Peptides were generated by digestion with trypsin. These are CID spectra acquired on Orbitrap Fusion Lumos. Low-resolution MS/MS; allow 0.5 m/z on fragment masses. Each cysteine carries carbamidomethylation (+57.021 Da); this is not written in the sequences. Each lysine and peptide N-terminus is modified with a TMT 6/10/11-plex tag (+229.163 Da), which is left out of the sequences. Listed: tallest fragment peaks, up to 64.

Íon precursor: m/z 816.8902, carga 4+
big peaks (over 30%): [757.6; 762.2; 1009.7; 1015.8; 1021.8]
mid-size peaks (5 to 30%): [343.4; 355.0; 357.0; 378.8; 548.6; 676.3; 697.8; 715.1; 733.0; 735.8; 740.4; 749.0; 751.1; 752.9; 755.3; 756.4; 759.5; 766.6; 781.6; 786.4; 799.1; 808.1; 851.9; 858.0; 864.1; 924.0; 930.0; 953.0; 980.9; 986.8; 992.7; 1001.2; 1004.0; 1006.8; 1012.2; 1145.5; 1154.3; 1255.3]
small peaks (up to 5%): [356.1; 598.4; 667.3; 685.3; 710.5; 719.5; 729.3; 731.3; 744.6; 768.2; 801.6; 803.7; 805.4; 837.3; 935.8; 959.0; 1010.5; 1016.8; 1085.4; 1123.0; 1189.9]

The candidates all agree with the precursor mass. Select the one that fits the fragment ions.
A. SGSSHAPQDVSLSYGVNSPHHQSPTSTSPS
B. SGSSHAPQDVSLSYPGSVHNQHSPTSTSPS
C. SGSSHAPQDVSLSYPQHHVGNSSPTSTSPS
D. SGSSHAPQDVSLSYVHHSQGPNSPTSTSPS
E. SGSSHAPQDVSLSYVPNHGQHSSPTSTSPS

C; SGSSHAPQDVSLSYPQHHVGNSSPTSTSPS.

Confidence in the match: 99%
Explained peaks:
* 343.4 = b5++
* 667.3 = b5-H2O+
* 676.3 = y7+
* 685.3 = b5+
* 749.0 = b19+++
* 752.9 = y15-H2O++
* 756.4 = b6+
* 762.2 = y15++ or y22+++
* 864.1 = b23+++
* 1021.8 = b28+++ or y11+
* 1255.3 = y24++